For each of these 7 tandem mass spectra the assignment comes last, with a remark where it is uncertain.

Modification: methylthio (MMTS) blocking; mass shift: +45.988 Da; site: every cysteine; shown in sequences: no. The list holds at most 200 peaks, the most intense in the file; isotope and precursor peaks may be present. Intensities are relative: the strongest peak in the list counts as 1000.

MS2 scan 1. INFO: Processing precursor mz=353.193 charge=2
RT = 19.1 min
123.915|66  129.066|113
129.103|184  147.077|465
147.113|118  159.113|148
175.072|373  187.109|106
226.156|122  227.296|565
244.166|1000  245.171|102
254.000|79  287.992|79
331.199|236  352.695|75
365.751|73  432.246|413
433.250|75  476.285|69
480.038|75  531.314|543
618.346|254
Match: SSVTSPK
Confidence: confident
Could also be: none
Mods: none | Calculated mass: 704.3705 Da | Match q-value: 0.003
Fragment annotation:
ion	m/z
y1-H2O	129.103
a2	147.077
y1	147.113
int. SV-CO	159.113
b2	175.072
int. SV	187.109
y2-H2O	226.156
y2	244.166
y2 isotope	245.171
y3	331.199
y4	432.246
y4 isotope	433.250
y5	531.314
y6	618.346

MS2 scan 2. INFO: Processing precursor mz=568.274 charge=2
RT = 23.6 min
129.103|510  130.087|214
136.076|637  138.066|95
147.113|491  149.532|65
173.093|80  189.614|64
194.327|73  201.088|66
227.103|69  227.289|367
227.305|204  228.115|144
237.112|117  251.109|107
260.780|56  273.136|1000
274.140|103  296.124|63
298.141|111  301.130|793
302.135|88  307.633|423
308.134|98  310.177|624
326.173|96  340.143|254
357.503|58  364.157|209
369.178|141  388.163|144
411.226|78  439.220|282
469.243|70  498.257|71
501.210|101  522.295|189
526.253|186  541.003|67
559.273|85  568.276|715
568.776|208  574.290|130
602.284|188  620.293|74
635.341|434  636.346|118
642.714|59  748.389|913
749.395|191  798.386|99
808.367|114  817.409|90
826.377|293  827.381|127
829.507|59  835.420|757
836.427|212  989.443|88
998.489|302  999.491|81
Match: HYISEFDPK
Confidence: doubtful
Could also be: none
Fragment annotation:
ion	m/z
y1-H2O	129.103
y1-NH3	130.087
imm. Y	136.076
y1	147.113
a2	273.136
a2 isotope	274.140
b2	301.130
b2 isotope	302.135
precursor-H2O++	559.273
precursor++	568.276
precursor++ isotope	568.776
y7-H2O	817.409
y7	835.420
y7 isotope	836.427
b8	989.443
y8	998.489
y8 isotope	999.491

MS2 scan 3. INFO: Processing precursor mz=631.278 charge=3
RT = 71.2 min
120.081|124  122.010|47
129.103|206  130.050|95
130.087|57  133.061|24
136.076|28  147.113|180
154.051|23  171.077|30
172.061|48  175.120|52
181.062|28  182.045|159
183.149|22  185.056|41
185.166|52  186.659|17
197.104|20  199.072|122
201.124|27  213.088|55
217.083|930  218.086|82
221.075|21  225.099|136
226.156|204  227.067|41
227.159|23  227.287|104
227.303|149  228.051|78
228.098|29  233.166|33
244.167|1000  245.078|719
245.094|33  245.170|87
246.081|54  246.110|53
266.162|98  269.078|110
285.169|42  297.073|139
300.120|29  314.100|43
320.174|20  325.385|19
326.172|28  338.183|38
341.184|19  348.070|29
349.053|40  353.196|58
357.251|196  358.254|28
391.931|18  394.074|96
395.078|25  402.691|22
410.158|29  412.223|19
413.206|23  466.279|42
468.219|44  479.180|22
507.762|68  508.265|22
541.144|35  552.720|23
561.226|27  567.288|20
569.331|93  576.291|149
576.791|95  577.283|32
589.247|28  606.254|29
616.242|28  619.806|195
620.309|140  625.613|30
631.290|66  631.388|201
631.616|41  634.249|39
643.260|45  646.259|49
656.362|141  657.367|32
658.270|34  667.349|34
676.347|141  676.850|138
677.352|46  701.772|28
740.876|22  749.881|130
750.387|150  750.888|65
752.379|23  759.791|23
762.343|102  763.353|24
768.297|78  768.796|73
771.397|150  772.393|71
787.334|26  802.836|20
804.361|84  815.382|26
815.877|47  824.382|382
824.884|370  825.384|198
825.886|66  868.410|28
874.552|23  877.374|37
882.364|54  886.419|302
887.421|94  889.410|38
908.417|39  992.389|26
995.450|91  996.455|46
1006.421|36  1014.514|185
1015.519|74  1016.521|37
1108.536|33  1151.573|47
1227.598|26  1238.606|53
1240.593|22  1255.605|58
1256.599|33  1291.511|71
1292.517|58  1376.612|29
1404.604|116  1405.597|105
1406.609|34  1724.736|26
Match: unassigned

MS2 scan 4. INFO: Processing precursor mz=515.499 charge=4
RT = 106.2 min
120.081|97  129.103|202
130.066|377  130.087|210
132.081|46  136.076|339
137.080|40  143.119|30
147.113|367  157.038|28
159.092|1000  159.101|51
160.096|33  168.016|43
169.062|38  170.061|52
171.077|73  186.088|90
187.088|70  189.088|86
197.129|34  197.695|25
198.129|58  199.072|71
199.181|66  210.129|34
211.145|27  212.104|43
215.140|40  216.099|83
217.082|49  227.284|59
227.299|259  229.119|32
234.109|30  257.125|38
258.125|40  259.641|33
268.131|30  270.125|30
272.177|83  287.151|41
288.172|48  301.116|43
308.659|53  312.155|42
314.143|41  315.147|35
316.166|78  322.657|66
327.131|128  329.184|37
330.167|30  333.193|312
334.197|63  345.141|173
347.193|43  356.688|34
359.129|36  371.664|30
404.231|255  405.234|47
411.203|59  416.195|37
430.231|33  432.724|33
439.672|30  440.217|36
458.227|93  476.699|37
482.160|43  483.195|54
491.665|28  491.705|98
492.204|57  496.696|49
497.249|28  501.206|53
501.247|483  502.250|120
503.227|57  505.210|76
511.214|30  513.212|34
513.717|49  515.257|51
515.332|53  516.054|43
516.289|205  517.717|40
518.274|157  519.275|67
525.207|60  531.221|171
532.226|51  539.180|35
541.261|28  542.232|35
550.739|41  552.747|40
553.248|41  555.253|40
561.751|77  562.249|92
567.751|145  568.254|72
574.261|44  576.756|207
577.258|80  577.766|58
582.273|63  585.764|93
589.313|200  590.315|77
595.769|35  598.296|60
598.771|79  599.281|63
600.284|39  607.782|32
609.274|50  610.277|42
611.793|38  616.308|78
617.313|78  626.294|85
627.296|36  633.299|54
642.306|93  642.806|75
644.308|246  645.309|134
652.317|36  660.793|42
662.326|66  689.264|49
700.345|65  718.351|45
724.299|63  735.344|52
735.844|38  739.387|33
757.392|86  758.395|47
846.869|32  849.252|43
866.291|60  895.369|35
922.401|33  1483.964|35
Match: no confident match

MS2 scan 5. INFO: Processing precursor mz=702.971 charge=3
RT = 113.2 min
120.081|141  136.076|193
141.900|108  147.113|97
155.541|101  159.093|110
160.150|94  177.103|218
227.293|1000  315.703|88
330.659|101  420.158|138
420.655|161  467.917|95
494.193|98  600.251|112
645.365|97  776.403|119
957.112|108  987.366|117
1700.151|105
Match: unknown

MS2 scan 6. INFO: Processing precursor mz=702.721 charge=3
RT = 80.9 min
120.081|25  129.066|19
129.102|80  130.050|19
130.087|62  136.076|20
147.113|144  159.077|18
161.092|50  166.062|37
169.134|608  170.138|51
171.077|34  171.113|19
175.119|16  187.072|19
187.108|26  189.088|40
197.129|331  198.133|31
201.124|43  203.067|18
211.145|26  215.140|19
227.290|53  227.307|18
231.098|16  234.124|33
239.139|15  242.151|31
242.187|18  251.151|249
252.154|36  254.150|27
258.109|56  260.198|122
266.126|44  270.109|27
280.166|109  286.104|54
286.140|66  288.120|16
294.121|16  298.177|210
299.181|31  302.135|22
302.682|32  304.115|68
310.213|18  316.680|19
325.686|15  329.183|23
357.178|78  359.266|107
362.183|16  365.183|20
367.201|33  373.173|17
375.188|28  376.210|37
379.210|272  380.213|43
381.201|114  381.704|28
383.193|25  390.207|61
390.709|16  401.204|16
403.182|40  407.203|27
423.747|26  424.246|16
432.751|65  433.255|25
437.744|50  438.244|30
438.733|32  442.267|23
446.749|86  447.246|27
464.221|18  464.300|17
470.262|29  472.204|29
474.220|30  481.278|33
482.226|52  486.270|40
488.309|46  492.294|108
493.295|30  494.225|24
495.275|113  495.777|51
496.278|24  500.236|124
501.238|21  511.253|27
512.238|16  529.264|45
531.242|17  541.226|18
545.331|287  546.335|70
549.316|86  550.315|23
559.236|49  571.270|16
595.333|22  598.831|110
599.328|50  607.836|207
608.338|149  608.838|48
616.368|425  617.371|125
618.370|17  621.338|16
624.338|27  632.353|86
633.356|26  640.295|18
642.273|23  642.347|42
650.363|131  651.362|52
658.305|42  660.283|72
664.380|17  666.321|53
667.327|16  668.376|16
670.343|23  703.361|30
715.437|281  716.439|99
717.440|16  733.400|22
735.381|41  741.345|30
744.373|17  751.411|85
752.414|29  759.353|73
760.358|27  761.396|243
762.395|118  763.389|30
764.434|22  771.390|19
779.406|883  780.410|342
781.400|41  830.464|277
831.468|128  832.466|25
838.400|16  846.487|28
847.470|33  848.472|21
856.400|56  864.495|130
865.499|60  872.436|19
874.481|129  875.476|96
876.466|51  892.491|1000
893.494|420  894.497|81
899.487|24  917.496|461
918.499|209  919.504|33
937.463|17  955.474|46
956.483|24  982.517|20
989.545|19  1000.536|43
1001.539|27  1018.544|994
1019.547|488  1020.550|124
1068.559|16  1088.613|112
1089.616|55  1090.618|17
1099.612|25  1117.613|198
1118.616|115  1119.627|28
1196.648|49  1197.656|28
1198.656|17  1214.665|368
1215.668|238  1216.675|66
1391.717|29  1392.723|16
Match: unknown

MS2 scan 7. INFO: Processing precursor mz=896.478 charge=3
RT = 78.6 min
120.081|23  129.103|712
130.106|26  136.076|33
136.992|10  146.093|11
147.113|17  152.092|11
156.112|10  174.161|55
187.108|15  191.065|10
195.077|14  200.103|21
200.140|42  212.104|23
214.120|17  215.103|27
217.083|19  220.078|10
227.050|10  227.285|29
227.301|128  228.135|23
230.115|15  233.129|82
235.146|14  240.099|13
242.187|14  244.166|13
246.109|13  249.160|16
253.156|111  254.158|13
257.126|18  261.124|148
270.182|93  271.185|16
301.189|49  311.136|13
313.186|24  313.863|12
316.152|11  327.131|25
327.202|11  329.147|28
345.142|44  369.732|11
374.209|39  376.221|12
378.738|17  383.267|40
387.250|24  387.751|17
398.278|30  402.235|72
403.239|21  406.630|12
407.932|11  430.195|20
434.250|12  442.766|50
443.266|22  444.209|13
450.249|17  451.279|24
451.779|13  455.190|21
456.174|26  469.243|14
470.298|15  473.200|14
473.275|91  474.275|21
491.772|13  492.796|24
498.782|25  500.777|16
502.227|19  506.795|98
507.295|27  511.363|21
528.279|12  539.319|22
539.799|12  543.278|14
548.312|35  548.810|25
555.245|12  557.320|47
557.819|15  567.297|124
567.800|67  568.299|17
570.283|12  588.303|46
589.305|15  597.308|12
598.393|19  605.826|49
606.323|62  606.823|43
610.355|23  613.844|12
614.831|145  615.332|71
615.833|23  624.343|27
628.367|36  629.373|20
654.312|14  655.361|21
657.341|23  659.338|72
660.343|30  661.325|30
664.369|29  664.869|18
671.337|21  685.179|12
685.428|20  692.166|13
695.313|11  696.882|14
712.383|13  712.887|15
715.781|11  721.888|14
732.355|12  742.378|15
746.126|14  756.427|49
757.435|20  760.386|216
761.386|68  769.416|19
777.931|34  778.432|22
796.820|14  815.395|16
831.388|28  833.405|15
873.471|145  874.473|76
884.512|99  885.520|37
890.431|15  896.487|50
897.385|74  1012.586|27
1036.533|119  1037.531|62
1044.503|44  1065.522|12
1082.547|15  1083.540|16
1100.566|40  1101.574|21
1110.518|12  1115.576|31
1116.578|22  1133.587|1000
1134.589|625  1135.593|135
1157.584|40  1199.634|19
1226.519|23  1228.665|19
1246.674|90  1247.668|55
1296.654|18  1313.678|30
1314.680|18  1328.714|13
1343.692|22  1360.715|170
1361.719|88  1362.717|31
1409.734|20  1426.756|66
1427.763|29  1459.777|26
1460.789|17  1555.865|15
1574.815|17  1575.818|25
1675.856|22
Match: not identified

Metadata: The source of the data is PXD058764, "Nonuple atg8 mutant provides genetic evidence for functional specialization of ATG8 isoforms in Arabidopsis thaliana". Biological source: Arabidopsis thaliana. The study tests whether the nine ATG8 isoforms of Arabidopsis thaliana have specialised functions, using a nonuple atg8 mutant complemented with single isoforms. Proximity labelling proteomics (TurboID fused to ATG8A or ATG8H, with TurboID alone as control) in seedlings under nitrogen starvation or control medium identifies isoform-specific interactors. Experimental condition: strain: Col-0; material: seedlings, 7-day-old; extract: streptavidin pull-down of biotinylated proteins, on-bead trypsin digest. The digesting enzyme was trypsin. Mass spectrometer: Orbitrap Exploris 480. Fragmentation method: HCD.